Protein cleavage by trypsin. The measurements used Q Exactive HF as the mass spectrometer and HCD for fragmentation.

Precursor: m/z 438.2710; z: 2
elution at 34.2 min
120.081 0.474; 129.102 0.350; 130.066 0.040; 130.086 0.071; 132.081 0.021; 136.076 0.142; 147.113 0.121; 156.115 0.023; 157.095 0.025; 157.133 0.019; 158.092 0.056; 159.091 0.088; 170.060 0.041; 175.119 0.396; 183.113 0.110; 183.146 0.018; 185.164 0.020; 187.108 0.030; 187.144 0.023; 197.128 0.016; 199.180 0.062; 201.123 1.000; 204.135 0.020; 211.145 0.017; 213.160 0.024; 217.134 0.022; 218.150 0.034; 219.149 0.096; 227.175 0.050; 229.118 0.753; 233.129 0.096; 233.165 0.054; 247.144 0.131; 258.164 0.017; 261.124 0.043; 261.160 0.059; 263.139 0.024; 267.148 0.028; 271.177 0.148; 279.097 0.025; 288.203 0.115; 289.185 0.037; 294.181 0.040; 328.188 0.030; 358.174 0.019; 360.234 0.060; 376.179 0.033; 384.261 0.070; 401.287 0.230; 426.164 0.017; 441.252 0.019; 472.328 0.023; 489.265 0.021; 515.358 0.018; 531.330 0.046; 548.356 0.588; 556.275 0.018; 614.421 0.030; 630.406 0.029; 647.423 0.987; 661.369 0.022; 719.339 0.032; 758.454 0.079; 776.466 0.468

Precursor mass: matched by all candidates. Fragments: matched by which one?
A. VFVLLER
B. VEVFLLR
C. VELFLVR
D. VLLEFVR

Choice B (VEVFLLR). Looking at matched b and y ions, we get 3 for A, 8 for B, 5 for C and 3 for D.

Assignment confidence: almost certain
Explained peaks:
  175.119 y1
  288.203 y2
  401.287 y3
  548.356 y4
  647.423 y5
  776.466 y6
  229.118 b2
  328.188 b3
  158.092 y1-NH3
  271.177 y2-NH3
  384.261 y3-NH3
  531.330 y4-NH3
  758.454 y6-H2O
  201.123 a2
  199.180 internal LL-CO
  219.149 internal VF-CO
  227.175 internal LL
  233.165 internal FL-CO
  247.144 internal VF
  261.160 internal FL
  120.081 imm(F)